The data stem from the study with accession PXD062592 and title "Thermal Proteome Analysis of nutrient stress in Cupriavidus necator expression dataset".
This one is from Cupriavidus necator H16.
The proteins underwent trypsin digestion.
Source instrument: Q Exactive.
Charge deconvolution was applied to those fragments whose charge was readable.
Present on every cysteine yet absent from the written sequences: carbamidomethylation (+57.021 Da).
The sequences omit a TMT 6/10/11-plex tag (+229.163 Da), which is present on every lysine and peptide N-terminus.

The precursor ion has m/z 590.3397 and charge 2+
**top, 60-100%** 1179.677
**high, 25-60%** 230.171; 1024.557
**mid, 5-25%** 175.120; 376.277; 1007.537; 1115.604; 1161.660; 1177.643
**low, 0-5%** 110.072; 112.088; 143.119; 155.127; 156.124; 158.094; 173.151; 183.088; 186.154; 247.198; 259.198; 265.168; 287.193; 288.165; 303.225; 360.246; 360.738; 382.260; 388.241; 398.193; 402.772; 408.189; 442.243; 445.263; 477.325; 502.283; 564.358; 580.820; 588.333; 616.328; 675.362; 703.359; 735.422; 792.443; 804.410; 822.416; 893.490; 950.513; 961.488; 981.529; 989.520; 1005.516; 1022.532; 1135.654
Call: GTGGNSTK (90%)
Precursor error: -1.1 ppm | Share of listed intensity explained: 56% | Backbone bonds with an ion: 7 of 7 | From protein: 4-hydroxy-tetrahydrodipicolinate synthase (dapA, Q0KCC6) | Protein's organism: Cupriavidus necator | Neutral mass: 1178.665 Da | Cleavage: one end was not made by the enzyme | Residues whose order the peaks leave open: none
Interpreted peaks:
230.171	whole tag
259.198	a1
287.193	b1
360.246	a2
376.277	y1
388.241	b2
445.263	b3
477.325	y2
502.283	b4
564.358	y3
588.333	a5
616.328	b5
675.362	a6
703.359	b6
735.422	y5
792.443	y6
804.410	b7
893.490	y7
1179.677	parent